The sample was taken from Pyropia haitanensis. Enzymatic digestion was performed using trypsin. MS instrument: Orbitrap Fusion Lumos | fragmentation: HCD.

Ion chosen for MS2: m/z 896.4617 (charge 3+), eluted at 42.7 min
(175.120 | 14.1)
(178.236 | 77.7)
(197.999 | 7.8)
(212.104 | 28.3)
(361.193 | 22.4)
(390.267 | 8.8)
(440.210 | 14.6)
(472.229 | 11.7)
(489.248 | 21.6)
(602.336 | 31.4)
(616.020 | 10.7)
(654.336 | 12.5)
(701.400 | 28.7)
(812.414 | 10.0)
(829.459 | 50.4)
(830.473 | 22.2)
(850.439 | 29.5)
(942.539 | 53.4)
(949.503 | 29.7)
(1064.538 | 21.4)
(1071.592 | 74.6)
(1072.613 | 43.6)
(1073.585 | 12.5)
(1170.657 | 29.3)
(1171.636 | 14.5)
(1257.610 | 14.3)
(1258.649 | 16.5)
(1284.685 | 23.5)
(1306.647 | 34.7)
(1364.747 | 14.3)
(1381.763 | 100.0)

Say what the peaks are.
175.120 is y1 +R | 361.193 is y3 +GE | 489.248 is y4 +Q | 602.336 is y5 +L | 701.400 is y6 +V | 829.459 is y7 +Q | 942.539 is y8 +I | 1071.592 is y9 +E | 1170.657 is y10 +V | 1284.685 is y11 +N | 1381.763 is y12 +P | 812.414 is y14++ +NQ | 850.439 is b8 | 949.503 is b9 +V | 1064.538 is b10 +D | 1306.647 is b12 +NQ | 1364.747 is y12-NH3 | 212.104 is PN internal

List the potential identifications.
KSEVFSTAVDNQPNVEIQVLQGER
Estimated confidence: 0.99

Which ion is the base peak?
The m/z 1381.763 peak is y12, meaning the last 12 residues (PNVEIQVLQGER), charge 1+.

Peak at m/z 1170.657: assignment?
The peak at m/z 1170.657 is the ion y10, which here means the last 10 residues (VEIQVLQGER), charge 1+.

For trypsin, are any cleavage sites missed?
1, located after K1.